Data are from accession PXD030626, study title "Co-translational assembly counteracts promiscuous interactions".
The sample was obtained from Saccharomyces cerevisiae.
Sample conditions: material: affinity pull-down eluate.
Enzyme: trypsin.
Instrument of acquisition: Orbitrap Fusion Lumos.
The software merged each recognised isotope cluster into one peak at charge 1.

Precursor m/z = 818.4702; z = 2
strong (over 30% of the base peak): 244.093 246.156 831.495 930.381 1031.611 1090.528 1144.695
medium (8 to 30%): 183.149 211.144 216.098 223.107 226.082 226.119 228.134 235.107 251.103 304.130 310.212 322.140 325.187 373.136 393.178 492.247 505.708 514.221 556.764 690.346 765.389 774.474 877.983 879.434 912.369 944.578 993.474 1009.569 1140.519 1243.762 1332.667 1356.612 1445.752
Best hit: GTYAVLSLGSGLTGLVK (90%)
PTMs: none
Formula: C74H126N18O23
Calculated mass: 1634.9243 Da
Precursor error: +0.9 ppm
Share of listed intensity explained: 34%
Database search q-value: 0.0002
Protein: Peroxisomal membrane protein PEX25 (PEX25, Q02969)
Measured neutral mass: 1634.926 Da
Fragment annotation: 774.474 (y8); 831.495 (y9 +G); 944.578 (y10 +L); 1031.611 (y11 +S); 1144.695 (y12 +L); 1243.762 (y13 +V); 322.140 (b3 +GTY); 393.178 (b4 +A); 492.247 (b5 +V); 304.130 (b3-H2O)